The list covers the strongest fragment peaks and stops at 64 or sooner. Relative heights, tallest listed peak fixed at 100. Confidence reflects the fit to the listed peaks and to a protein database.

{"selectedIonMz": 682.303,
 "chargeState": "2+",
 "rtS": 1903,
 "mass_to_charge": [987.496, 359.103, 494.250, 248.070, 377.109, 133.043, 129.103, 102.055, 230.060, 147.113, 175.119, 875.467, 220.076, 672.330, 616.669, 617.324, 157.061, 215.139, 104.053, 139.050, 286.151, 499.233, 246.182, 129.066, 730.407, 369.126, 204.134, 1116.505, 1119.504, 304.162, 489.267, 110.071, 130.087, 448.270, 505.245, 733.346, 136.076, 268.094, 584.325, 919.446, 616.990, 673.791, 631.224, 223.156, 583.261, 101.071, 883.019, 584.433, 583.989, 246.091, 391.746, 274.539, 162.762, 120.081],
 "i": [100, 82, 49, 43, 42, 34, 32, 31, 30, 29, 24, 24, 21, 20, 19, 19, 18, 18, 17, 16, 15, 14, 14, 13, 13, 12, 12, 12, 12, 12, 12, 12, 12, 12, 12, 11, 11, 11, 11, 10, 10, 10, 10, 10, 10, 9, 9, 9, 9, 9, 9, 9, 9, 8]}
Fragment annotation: 147.113 is y1+ +K; 246.182 is y2+ +V; 489.267 is y4+ +NE; 617.324 is y5+ +Q; 730.407 is y6+ +L; 987.496 is y8+ +PC[Carbamidomethyl]; 494.250 is y8++; 248.070 is b2+ +C[Carbamidomethyl]S; 377.109 is b3+ +E; 129.103 is y1-H2O+; 130.087 is y1-NH3+; 230.060 is b2-H2O+; 359.103 is b3-H2O+; 133.043 is a1+; 220.076 is a2+; 673.791 is precursor-NH3++; 499.233 is internal-PC[Carbamidomethyl]LQ; 101.071 is imm. Q; 102.055 is imm. E
Rank 1: C[Carbamidomethyl]SEPC[Carbamidomethyl]LQNEVK - 99%
Matched intensity: 57%
Bond coverage: 7 of 10
Protein: Metabotropic glutamate receptor 2 (Grm2, Q14BI2)

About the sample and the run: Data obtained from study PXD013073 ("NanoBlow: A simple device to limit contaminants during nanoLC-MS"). Organism(s): Mus musculus. Experimental condition: material: brain tryptic digest; dose: 100 ng peptide injected. Proteolysis was carried out with trypsin. Recorded with HCD fragmentation (instrument: Q Exactive).